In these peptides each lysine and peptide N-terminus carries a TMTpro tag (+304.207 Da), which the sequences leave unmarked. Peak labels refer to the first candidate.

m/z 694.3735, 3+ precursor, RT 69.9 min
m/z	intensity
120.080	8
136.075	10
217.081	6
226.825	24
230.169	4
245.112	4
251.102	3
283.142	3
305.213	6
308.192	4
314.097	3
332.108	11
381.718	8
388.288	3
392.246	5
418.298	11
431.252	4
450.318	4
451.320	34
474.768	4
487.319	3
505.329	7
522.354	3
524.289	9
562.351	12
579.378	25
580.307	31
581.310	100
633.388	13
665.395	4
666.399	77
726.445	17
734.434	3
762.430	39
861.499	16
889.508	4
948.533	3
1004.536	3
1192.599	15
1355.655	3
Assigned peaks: 451.32 = y1 +K | 579.38 = y2 +Q | 726.45 = y3 +F | 889.51 = y4 +Y | 1004.54 = y5 +D | 418.30 = b1 +L | 505.33 = b2 +S | 633.39 = b3 +Q | 762.43 = b4 +E | 861.50 = b5 +V | 948.53 = b6 +S | 1192.60 = b8 +ED | 1355.66 = b9 +Y | 562.35 = y2-NH3 | 487.32 = b2-H2O | 734.43 = a4 | 217.08 = int SE | 314.10 = int SED-H2O | 332.11 = int SED | 120.08 = immonium F | 136.08 = immonium Y | 305.21 = intact tag
Interpretation: LSQEVSEDYFQK
Probability: 99%
Modifications: only the fixed ones; Molecular formula: C81[13C]14H147N17[15N]4O30; Mass error: +0.6 ppm; Backbone bonds with an ion: 11 of 11; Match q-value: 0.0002

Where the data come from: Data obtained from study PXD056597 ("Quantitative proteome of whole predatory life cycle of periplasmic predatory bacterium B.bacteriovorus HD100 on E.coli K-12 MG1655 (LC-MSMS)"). organism=Bdellovibrio bacteriovorus HD100. Sample conditions: strain: HD100 and K-12 MG1655; material: cell pellet; genotype: wild type; medium: Ca/HEPES buffer. Enzyme used for proteolysis: trypsin. Measured on Orbitrap Fusion Lumos.